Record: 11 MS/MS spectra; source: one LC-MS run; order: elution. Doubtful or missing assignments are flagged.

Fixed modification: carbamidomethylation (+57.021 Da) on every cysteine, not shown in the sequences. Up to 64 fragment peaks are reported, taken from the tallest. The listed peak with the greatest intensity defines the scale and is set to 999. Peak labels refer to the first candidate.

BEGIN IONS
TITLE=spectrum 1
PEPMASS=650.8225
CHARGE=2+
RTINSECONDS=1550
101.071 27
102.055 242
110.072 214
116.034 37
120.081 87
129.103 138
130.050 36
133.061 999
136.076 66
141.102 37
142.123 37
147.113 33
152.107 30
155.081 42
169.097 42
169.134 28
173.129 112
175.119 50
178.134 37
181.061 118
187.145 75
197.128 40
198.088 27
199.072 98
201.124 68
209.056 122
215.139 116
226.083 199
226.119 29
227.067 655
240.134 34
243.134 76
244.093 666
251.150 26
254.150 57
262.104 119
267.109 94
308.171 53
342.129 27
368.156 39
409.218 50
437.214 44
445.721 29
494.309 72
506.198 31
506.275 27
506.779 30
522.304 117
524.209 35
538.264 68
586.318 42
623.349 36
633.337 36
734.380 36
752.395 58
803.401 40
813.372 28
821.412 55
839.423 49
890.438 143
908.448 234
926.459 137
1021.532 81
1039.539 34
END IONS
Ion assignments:
133.061  y1
262.104  y2
215.139  b2
522.304  b5
752.395  b7
839.423  b8
926.459  b9
1039.539  b10
116.034  y1-NH3
244.093  y2-H2O
197.128  b2-H2O
254.150  b3-H2O
633.337  b6-H2O
734.380  b7-H2O
821.412  b8-H2O
908.448  b9-H2O
1021.532  b10-H2O
187.145  a2
494.309  a5
173.129  internal-SI-CO
201.124  internal-SI
243.134  internal-IE
251.150  internal-LH
267.109  internal-HE
308.171  internal-GLH
368.156  internal-HET
409.218  internal-TGLH
437.214  internal-GLHE
102.055  Imm-E
110.072  Imm-H
Peptide call: LTGLHETSSIEN
ID confidence: high, 98%

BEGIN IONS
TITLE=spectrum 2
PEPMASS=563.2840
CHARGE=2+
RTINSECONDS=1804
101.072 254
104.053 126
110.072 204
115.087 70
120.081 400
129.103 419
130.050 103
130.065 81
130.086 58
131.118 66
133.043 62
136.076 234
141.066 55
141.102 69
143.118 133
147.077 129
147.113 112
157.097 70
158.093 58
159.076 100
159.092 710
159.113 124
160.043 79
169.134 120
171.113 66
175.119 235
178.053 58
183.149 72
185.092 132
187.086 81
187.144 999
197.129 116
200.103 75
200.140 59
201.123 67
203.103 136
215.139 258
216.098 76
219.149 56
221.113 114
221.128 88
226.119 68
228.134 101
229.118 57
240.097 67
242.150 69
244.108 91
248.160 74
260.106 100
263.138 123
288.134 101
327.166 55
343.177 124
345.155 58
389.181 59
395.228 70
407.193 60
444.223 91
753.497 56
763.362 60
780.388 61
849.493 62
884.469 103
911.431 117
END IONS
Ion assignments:
147.113  y1
248.160  y2
395.228  y3
780.388  y6
911.431  y7
215.139  b2
129.103  y1-H2O
130.086  y1-NH3
763.362  y6-NH3
197.129  b2-H2O
187.144  a2
101.072  Imm-Q
104.053  Imm-M
120.081  Imm-F
Peptide call: TLMQQEFTK
ID confidence: medium, 80%

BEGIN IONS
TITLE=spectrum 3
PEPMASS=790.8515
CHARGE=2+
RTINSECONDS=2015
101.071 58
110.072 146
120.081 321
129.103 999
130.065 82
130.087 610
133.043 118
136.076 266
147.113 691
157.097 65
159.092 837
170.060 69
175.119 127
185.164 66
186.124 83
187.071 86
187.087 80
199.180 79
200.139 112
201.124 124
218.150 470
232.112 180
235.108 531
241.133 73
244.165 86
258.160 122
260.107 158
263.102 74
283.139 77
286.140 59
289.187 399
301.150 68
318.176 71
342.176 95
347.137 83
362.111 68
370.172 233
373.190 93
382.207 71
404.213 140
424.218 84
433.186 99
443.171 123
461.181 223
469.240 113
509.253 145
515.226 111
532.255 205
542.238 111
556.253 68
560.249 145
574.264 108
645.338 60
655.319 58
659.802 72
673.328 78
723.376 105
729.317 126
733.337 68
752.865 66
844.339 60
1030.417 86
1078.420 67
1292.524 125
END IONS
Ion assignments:
147.113  y1
218.150  y2
289.187  y3
404.213  y4
509.253  y10^2
659.802  y12^2
733.337  y13^2
263.102  b2
1078.420  b9
1292.524  b11
129.103  y1-H2O
130.087  y1-NH3
200.139  y2-H2O
201.124  y2-NH3
235.108  a2
187.071  internal-GE
286.140  internal-GEV
120.081  Imm-F
159.092  Imm-W
Peptide call: DFWDGRDGEVDAAK
ID confidence: high, 98%

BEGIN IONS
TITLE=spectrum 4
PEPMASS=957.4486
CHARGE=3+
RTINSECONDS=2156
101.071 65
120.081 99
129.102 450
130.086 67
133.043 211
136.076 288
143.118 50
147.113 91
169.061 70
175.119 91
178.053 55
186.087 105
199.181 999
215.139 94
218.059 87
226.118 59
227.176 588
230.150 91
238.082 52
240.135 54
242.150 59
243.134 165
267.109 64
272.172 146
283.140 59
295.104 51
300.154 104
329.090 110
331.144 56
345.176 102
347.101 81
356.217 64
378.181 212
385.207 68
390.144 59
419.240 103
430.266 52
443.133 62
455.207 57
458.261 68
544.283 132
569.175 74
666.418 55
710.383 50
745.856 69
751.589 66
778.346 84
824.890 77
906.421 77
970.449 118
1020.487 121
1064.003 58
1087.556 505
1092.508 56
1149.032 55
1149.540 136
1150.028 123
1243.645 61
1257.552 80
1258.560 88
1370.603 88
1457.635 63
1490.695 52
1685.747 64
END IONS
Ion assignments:
147.113  y1
378.181  y3
778.346  y6
1087.556  y9
544.283  y9^2
1243.645  y11
1490.695  y13
745.856  y13^2
824.890  y15^2
906.421  y16^2
970.449  y18^2
1149.032  y23^2
1257.552  y25^2
227.176  b2
356.217  b3
129.102  y1-H2O
130.086  y1-NH3
199.181  a2
215.139  internal-LE-CO
218.059  internal-GC
243.134  internal-LE
300.154  internal-LEG
329.090  internal-EGC-H2O
347.101  internal-EGC
710.383  internal-PVIRED
133.043  Imm-C(cam)
136.076  Imm-Y
1149.540  y23^2 iso1
Peptide call: ILEGCGGGSVGAYSASCGVPVIREDCAK via the M+1 peak
ID confidence: fairly high, 90%

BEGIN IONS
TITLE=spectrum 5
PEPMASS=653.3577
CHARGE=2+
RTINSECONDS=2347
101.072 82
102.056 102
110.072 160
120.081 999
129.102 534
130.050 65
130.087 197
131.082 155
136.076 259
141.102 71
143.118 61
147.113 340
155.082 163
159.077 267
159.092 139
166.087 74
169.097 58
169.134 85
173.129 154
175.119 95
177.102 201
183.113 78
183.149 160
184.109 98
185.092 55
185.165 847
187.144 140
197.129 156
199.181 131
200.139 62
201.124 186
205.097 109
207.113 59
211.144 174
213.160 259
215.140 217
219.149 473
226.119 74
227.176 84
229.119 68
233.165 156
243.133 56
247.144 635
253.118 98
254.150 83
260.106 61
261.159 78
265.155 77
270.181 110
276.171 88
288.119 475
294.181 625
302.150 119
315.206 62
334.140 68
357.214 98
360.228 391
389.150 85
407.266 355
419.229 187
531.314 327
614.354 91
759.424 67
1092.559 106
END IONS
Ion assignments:
147.113  y1
531.314  y5
759.424  y7
1092.559  y10
213.160  b2
270.181  b3
129.102  y1-H2O
130.087  y1-NH3
185.165  a2
334.140  internal-GFE
102.056  Imm-E
120.081  Imm-F
Peptide call: IVGFEVEPSSIK via the M+1 peak
ID confidence: low, 55%

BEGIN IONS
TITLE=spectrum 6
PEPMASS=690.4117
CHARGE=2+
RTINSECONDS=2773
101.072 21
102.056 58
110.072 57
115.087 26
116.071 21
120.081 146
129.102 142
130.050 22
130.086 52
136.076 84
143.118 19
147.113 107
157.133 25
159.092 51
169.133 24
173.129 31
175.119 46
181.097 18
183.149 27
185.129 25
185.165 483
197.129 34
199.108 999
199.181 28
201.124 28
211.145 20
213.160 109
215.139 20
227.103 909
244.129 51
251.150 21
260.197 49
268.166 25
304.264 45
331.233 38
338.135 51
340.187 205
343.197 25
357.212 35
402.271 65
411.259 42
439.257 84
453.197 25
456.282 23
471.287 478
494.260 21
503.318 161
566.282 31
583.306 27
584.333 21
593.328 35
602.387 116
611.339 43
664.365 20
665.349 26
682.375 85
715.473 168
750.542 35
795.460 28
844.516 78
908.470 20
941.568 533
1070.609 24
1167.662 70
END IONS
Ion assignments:
147.113  y1
260.197  y2
331.233  y3
402.271  y4
503.318  y5
602.387  y6
715.473  y7
844.516  y8
941.568  y9
471.287  y9^2
1070.609  y10
1167.662  y11
584.333  y11^2
213.160  b2
439.257  b4
665.349  b6
129.102  y1-H2O
130.086  y1-NH3
185.165  a2
411.259  a4
157.133  internal-AL-CO
169.133  internal-VP-CO
173.129  internal-VT-CO
185.129  internal-AL
197.129  internal-VP
199.108  internal-PE-CO
201.124  internal-VT
227.103  internal-PE
244.129  internal-TAA
340.187  internal-PEL
343.197  internal-VTAA
357.212  internal-TAAL
453.197  internal-PEPE
566.282  internal-PEPEL
611.339  internal-PELVTA
102.056  Imm-E
Peptide call: LVPEPELVTAALK
ID confidence: high, 99%

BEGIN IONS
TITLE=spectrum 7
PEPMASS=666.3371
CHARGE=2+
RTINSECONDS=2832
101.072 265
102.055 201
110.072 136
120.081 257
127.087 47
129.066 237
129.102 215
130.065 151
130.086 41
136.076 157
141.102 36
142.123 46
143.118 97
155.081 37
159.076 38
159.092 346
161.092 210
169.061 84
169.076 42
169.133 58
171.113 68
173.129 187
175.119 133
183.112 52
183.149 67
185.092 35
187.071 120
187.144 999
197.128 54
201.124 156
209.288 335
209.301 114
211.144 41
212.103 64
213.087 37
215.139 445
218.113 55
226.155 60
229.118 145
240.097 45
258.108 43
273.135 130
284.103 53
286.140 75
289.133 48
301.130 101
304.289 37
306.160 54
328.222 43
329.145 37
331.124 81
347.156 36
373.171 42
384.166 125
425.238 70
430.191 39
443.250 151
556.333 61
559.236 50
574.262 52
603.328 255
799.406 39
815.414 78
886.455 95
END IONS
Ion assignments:
161.092  y2
218.113  y3
347.156  y4
215.139  b2
328.222  b3
443.250  b4
556.333  b5
815.414  b8
886.455  b9
329.145  y4-H2O
197.128  b2-H2O
425.238  b4-H2O
187.144  a2
240.097  internal-EGA-H2O
258.108  internal-EGA
286.140  internal-DIG
331.124  internal-GSDA
373.171  internal-DIGS
102.055  Imm-E
Peptide call: TILDIGSDAVEGAA
ID confidence: high, 99%

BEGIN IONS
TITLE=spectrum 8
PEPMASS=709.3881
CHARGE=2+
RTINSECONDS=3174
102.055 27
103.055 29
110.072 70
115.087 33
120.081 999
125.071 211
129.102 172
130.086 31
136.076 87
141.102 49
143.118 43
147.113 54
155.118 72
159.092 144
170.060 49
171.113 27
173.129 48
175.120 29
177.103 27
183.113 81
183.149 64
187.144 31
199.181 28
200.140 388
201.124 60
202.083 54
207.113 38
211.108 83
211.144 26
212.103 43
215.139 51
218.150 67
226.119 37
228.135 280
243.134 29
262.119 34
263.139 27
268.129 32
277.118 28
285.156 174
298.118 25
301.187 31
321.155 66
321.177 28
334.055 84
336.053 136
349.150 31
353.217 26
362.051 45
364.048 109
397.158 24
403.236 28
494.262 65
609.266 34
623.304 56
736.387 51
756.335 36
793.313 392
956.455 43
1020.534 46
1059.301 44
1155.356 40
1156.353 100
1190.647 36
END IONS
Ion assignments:
147.113  y1
218.150  y2
494.262  y4
623.304  y5
736.387  y6
1020.534  y9
1190.647  y11
228.135  b2
285.156  b3
129.102  y1-H2O
130.086  y1-NH3
201.124  y2-NH3
211.108  b2-NH3
268.129  b3-NH3
200.140  a2
143.118  internal-LG-CO
171.113  internal-LG
215.139  internal-IE-CO
243.134  internal-IE
277.118  internal-EF
102.055  Imm-E
120.081  Imm-F
Peptide call: NLGLGNLIEFEAK
ID confidence: high, 99%

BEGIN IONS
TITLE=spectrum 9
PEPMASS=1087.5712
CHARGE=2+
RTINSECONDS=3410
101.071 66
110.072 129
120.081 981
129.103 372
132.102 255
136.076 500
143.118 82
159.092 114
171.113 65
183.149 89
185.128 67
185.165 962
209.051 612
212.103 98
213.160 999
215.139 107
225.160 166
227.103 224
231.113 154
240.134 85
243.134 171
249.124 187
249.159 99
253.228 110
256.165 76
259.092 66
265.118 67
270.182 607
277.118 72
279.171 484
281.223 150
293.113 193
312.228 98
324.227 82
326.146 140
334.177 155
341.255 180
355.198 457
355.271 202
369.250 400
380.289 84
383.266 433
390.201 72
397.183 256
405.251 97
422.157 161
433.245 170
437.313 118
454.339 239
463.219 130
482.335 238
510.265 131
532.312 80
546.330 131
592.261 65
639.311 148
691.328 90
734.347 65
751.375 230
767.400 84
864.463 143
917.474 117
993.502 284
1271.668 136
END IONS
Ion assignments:
132.102  y1
279.171  y2
917.474  y8
1271.668  y11
213.160  b2
312.228  b3
369.250  b4
482.335  b5
390.201  y3-H2O
185.165  a2
341.255  a4
454.339  a5
270.182  internal-LVG
326.146  internal-PNN
334.177  internal-GLY
355.198  internal-PEK
383.266  internal-LVGL
397.183  internal-PNNA
422.157  internal-YEE
433.245  internal-VGLY
463.219  internal-GLYE
510.265  internal-PNNAL
639.311  internal-PNNALE
120.081  Imm-F
136.076  Imm-Y
Peptide call: VLVGLYEEPEKPNNALEFL
ID confidence: fairly high, 90%

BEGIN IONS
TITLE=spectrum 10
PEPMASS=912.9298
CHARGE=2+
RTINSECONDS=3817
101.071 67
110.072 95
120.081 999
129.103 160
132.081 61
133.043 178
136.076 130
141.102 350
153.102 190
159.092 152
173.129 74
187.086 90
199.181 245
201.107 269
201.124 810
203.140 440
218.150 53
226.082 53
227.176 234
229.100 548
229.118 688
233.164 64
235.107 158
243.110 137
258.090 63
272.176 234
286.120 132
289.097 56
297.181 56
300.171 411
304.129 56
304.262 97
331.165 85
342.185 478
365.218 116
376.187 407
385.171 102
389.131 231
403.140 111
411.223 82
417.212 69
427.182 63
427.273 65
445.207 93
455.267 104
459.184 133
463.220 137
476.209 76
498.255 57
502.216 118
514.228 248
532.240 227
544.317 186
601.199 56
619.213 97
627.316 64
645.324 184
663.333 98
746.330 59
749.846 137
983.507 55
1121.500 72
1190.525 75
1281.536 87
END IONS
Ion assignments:
203.140  y2
544.317  y5
229.118  b2
376.187  b3
463.220  b4
663.333  b6
1121.500  b10
1281.536  b11
445.207  b4-H2O
532.240  b5-H2O
645.324  b6-H2O
201.124  a2
342.185  internal-PML
389.131  internal-CPM
403.140  internal-NQC
455.267  internal-PMLL
459.184  internal-SENQ
502.216  internal-CPML
101.071  Imm-Q
120.081  Imm-F
133.043  Imm-C(cam)
Peptide call: DLFSSISENQCPMLLA
ID confidence: fairly high, 90%

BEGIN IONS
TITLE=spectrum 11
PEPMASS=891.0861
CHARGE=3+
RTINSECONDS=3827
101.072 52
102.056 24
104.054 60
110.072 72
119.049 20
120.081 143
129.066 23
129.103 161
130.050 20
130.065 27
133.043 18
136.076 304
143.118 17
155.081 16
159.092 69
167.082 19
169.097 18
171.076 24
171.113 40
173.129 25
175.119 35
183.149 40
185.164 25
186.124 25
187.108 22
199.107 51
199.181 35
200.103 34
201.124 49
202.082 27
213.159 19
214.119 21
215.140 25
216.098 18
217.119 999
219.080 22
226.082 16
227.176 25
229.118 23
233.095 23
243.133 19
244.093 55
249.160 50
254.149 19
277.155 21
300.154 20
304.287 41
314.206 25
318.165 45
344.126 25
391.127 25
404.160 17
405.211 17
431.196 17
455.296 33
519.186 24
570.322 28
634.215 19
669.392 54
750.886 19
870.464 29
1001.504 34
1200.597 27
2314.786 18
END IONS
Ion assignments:
217.119  y2
318.165  y3
455.296  b4
570.322  b5
669.392  b6
870.464  b8
1001.504  b9
1200.597  b11
102.056  y1-H2O
199.107  y2-H2O
300.154  y3-H2O
431.196  y4-H2O
277.155  b5-NH3^2
169.097  internal-VS-H2O
185.164  internal-VI-CO
186.124  internal-NV-CO
187.108  internal-VS
199.181  internal-LI-CO
200.103  internal-AQ
201.124  internal-ID-CO
202.082  internal-SN
213.159  internal-VI
214.119  internal-NV
216.098  internal-DQ-CO
227.176  internal-LI
229.118  internal-ID
233.095  internal-MT
244.093  internal-DQ
391.127  internal-DMGS
404.160  internal-SNMA
405.211  internal-QYL
101.072  Imm-Q
104.054  Imm-M
136.076  Imm-Y
Peptide call: KNVIDVSNMAQYLIDMGSDQMTPT
ID confidence: fairly high, 90%

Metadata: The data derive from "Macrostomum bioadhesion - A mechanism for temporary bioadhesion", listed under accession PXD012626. Origin (species): Macrostomum lignano. Experimental condition: strain: DV1. Digestion protease: trypsin. The instrument in this experiment was Q Exactive; ions were fragmented by HCD.